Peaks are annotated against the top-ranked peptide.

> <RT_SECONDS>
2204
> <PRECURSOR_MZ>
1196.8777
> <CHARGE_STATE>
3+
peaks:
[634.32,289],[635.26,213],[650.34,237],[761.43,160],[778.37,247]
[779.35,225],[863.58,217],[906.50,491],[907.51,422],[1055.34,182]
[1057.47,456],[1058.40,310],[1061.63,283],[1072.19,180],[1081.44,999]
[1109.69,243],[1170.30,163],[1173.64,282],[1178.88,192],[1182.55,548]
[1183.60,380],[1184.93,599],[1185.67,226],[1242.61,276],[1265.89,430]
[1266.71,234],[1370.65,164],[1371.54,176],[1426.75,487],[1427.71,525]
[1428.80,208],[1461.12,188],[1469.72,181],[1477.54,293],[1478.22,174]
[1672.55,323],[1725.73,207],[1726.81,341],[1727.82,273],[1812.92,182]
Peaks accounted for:
y5: 650.34
y6: 778.37
y7: 906.50
y9: 1182.55
y11: 1426.75
y14: 1725.73
y14^2: 863.58
y15: 1812.92
y21^2: 1265.89
y25^2: 1477.54
b5: 634.32
b9: 1057.47
b11: 1242.61
b12: 1370.65
b19^2: 1081.44
y6-NH3: 761.43
b9 13C: 1058.40
y9 13C: 1183.60
y11 13C: 1427.71
Best match: YNEARPPNN[+0.9840]GQKC[+71.0371]TESPSDEDYIKQFQEAR as its M+2 isotope
Confidence in the match: 85%
Taxon: Mus musculus

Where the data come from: Origin (species): Mus musculus. The sample: material: purified recombinant protein (ISM1-His); genotype: recombinant His-tagged Ism1; method: LC-MS, 6220 time-of-flight. Digest: trypsin. The fragments were produced by CID. MS2 resolution: low (0.5 m/z tolerance).